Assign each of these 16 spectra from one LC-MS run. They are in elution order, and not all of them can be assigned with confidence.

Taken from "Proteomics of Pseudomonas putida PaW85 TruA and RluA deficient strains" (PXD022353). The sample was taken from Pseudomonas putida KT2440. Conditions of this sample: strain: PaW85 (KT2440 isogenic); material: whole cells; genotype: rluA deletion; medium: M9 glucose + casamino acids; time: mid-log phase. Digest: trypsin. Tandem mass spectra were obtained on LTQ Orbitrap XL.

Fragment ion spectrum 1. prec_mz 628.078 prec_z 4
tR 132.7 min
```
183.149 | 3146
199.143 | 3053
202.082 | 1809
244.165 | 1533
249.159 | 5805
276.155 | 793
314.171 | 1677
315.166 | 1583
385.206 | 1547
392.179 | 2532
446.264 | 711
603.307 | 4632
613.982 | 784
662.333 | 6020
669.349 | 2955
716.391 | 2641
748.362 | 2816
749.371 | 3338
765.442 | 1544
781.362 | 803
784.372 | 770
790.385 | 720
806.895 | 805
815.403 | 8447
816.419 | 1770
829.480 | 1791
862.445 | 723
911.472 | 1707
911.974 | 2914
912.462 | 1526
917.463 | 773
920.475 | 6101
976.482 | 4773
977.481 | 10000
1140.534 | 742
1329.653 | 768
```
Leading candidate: VVDALGNPIDGKGPLGNTQTDAVEK isolated at M+1 [fairly confident]
Assigned peaks: 276.155 (y2) | 446.264 (y4) | 662.333 (y6) | 790.385 (y7) | 1329.653 (y13) | 815.403 (y16^2) | 920.475 (y18^2) | 613.982 (y18^3) | 977.481 (y19^2) | 199.143 (b2) | 314.171 (b3) | 385.206 (b4) | 669.349 (b7) | 806.895 (y16-17^2) | 911.472 (y18-18^2) | 911.974 (y18-17^2) | 749.371 (b8-17) | 862.445 (b9-17)

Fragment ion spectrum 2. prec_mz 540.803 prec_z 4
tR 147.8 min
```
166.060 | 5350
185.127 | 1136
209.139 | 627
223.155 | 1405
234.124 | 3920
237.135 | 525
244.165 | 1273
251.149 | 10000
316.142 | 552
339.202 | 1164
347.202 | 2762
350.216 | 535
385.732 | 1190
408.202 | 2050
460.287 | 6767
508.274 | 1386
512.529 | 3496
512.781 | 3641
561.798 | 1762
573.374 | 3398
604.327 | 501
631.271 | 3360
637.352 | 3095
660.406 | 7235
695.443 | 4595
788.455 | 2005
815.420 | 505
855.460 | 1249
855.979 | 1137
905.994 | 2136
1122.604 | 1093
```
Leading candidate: IHVTDTILRDAHQSLLATR [fairly confident]
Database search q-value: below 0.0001
Assigned peaks: 347.202 (y3) | 460.287 (y4) | 573.374 (y5) | 660.406 (y6) | 788.455 (y7) | 855.460 (y15^2) | 905.994 (y16^2) | 604.327 (y16^3) | 637.352 (y17^3) | 512.529 (y18^4) | 251.149 (b2) | 350.216 (b3) | 385.732 (y7-18^2) | 223.155 (a2) | 185.127 (int(LA)) | 209.139 (int(HV-28)) | 237.135 (int(HV)) | 512.781 (y18^4 13C)

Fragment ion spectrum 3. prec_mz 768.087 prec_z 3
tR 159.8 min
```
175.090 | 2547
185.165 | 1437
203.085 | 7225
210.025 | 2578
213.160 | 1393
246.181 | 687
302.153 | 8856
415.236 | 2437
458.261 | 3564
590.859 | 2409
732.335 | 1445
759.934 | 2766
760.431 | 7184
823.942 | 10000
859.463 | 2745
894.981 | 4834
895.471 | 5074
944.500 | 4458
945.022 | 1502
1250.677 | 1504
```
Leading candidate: AMVLVAAPEGIEVVEKAHPDVK [fairly confident]
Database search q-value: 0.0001
Assigned peaks: 246.181 (y2) | 458.261 (y4) | 1250.677 (y11) | 823.942 (y15^2) | 859.463 (y16^2) | 894.981 (y17^2) | 203.085 (b2) | 302.153 (b3) | 415.236 (b4) | 175.090 (a2) | 185.165 (int(VL-28)) | 213.160 (int(VL))

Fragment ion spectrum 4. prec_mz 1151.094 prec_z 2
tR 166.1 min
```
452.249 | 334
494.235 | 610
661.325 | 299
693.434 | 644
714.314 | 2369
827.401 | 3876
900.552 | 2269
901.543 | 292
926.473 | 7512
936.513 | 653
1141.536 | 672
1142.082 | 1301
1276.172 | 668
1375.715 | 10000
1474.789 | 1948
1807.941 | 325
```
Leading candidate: LNEHGYIVPGLGDAGDKIFGTK [fairly confident]
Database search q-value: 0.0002
Assigned peaks: 452.249 (y4) | 693.434 (y6) | 936.513 (y9) | 1375.715 (y14) | 1474.789 (y15) | 1807.941 (y18) | 494.235 (b4) | 714.314 (b6) | 827.401 (b7) | 926.473 (b8) | 1142.082 (parent-18^2)

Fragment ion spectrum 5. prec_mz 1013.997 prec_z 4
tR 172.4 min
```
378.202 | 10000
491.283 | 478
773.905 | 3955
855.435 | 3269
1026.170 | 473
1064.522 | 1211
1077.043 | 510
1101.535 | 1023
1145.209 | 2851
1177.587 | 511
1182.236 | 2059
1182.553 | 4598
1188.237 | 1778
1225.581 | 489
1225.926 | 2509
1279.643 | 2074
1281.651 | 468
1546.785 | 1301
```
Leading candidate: TYLLQDEDGQITDAHSISAGLDYPGIGPEHAYLHEVK [tentative] or TYLLQDQDGQITDAHSISAGLDYPGIGPEHAYLHEVK isolated at M+1 [doubtful]
Different peptides fit this precursor.
Assigned peaks (best match): 1279.643 (y11) | 1546.785 (y14) | 773.905 (y14^2) | 855.435 (y15^2) | 1077.043 (y20^2) | 1188.237 (y33^3) | 1225.926 (y34^3) | 378.202 (b3) | 491.283 (b4)

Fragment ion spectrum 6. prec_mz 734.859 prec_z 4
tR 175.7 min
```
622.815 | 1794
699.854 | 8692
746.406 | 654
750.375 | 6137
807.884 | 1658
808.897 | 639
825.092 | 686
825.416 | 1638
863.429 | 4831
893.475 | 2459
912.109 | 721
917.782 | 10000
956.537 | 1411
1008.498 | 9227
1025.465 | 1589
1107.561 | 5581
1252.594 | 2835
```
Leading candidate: GQYDNYRVNVIDTPGHVDFTIEVER [fairly confident]
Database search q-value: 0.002
Assigned peaks: 746.406 (y6) | 893.475 (y7) | 1008.498 (y8) | 1107.561 (y9) | 622.815 (y10^2) | 699.854 (y12^2) | 750.375 (y13^2) | 807.884 (y14^2) | 825.092 (y21^3) | 863.429 (y22^3) | 917.782 (y23^3)

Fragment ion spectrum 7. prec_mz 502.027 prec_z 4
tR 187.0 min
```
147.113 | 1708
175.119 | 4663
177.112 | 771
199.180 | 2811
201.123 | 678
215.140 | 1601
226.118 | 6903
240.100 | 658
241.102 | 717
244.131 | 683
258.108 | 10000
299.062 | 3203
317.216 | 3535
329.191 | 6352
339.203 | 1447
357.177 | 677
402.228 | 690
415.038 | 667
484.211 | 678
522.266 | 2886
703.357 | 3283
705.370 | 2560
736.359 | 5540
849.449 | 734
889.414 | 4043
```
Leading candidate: HIAEAVDIPQILYNVPGR [fairly confident]
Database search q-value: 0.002
Assigned peaks: 175.119 (y1) | 329.191 (y3) | 705.370 (y6) | 226.118 (b4^2) | 522.266 (b5) | 736.359 (b7) | 849.449 (b8) | 339.203 (int(IPQ))

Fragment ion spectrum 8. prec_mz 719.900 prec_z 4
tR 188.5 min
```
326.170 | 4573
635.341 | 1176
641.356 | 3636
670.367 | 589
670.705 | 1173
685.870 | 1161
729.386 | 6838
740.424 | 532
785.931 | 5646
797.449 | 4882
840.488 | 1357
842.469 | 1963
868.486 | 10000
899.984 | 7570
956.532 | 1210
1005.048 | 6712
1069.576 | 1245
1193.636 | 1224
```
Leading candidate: RIEELVGAPIDIISTGPDRNETIVLR [fairly confident]
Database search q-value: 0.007
Assigned peaks: 635.341 (y11^2) | 685.870 (y12^2) | 729.386 (y13^2) | 785.931 (y14^2) | 842.469 (y15^2) | 899.984 (y16^2) | 956.532 (y17^2) | 1005.048 (y18^2) | 670.367 (y18^3) | 641.356 (b5) | 740.424 (b6) | 797.449 (b7) | 868.486 (b8) | 1193.636 (b11) | 840.488 (a8) | 326.170 (int(PID)) | 670.705 (y18^3 13C)

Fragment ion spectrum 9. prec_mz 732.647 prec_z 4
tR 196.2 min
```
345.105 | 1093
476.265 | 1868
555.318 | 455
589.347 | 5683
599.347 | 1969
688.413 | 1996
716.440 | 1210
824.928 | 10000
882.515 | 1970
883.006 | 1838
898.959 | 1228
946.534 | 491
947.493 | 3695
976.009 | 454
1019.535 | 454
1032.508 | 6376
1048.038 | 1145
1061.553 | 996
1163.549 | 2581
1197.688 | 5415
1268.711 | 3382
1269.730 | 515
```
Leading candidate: HGPLALVDNDMPVVTVAPNNELLEKLK isolated at M+1 [fairly confident]
Assigned peaks: 1197.688 (y10) | 599.347 (y10^2) | 1268.711 (y11) | 882.515 (y16^2) | 476.265 (b5) | 589.347 (b6) | 688.413 (b7) | 1032.508 (b10) | 1163.549 (b11) | 345.105 (int(DND))

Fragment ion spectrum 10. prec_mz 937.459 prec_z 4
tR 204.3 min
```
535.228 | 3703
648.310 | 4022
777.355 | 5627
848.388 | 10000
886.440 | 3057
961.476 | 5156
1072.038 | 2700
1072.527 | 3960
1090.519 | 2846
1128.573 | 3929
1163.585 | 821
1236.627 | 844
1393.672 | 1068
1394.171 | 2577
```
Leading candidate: KLVNLAVETGC(cam)DALHPGYGFLSENAELAEIC(cam)AER [fairly confident]
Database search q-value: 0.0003
Assigned peaks: 535.228 (y4) | 648.310 (y5) | 777.355 (y6) | 848.388 (y7) | 961.476 (y8) | 1090.519 (y9) | 1072.038 (b20^2) | 1128.573 (b21^2) | 1236.627 (b23^2) | 886.440 (b25^3) | 1393.672 (b26^2) | 1163.585 (b22-17^2) | 1394.171 (b26^2 13C)

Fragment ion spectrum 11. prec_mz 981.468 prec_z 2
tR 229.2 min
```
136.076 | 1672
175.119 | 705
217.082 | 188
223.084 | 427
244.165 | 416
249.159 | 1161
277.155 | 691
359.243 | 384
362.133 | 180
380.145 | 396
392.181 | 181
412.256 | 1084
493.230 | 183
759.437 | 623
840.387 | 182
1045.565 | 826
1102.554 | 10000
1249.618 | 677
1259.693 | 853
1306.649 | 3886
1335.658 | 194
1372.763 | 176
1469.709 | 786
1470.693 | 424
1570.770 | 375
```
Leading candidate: LYDTYGFPMDLTADIAR [confident]
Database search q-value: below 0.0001
Assigned peaks: 175.119 (y1) | 359.243 (y3) | 759.437 (y7) | 1102.554 (y10) | 1249.618 (y11) | 1306.649 (y12) | 1469.709 (y13) | 1570.770 (y14) | 277.155 (b2) | 392.181 (b3) | 493.230 (b4) | 249.159 (a2) | 217.082 (int(DT)) | 362.133 (int(YDT-18)) | 380.145 (int(YDT)) | 136.076 (immonium Y)

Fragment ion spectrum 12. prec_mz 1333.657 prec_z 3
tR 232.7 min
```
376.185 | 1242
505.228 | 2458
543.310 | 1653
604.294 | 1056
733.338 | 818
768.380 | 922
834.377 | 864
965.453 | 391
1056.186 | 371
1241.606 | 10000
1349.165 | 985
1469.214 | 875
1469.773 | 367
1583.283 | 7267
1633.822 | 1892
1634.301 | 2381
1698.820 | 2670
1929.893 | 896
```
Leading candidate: DFLEVETPMLQTIPGGAAAKPFETHHNALDMAMFLR [tentative]
Assigned peaks: 768.380 (y6) | 1929.893 (y16) | 965.453 (y16^2) | 1241.606 (y23^2) | 1469.214 (y27^2) | 1583.283 (y29^2) | 1633.822 (y30^2) | 376.185 (b3) | 505.228 (b4) | 604.294 (b5) | 733.338 (b6) | 834.377 (b7)

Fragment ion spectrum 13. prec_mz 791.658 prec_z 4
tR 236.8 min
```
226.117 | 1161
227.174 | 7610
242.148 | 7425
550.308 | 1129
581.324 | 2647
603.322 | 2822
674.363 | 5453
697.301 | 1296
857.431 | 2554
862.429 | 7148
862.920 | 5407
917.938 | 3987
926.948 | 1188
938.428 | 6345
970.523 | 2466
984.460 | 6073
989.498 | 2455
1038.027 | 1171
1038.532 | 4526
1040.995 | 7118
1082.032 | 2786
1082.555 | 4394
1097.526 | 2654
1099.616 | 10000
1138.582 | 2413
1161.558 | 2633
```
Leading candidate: LLLSAPDM(ox)LLLDEPTNHLDADSVAWLER [fairly confident]
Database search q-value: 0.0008
Assigned peaks: 603.322 (y4) | 674.363 (y5) | 1161.558 (y10) | 862.429 (y15^2) | 926.948 (y16^2) | 984.460 (y17^2) | 1040.995 (y18^2) | 1097.526 (y19^2) | 227.174 (b2) | 857.431 (b8) | 970.523 (b9) | 917.938 (y16-18^2)

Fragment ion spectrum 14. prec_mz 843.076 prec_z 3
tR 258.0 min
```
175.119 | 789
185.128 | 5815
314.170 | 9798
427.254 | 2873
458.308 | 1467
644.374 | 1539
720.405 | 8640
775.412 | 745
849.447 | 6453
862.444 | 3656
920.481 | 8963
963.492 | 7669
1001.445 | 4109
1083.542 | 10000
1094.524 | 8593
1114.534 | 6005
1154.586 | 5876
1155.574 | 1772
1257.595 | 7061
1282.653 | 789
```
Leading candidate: MVHNGIEYGLMQAYAEGFDLLR [fairly confident]
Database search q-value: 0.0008
Assigned peaks: 175.119 (y1) | 720.405 (y6) | 849.447 (y7) | 920.481 (y8) | 1083.542 (y9) | 1154.586 (y10) | 1282.653 (y11) | 1001.445 (b9) | 1114.534 (b10)

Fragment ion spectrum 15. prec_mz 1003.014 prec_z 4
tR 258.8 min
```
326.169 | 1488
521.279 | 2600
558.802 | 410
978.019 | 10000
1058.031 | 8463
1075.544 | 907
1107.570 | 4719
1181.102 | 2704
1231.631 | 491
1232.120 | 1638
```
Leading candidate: GKYGLVFFYPLDFTFVC(cam)PSELIALDNRIPDFQAR [tentative]
Assigned peaks: 521.279 (y4) | 558.802 (y9^2) | 1231.631 (y10) | 978.019 (y17^2) | 1058.031 (y18^2) | 1107.570 (y19^2) | 1181.102 (y20^2) | 1075.544 (b9) | 1232.120 (b21-18^2) | 326.169 (int(PLD))

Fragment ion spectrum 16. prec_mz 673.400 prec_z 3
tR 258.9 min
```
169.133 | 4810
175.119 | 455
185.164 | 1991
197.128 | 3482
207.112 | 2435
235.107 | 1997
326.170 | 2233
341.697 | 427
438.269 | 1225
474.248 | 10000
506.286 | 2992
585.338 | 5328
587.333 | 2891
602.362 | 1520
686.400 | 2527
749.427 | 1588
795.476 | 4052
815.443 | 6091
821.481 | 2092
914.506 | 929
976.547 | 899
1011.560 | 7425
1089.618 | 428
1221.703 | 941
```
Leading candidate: LVPVLGAFPLPVEVIPMAR [fairly confident]
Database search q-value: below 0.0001
Assigned peaks: 175.119 (y1) | 474.248 (y4) | 587.333 (y5) | 686.400 (y6) | 815.443 (y7) | 914.506 (y8) | 1011.560 (y9) | 506.286 (y9^2) | 1221.703 (y11) | 185.164 (a2) | 169.133 (int(VP-28)) | 197.128 (int(VP)) | 326.170 (int(PVE)) | 438.269 (int(PVLGA)) | 585.338 (int(PVLGAF))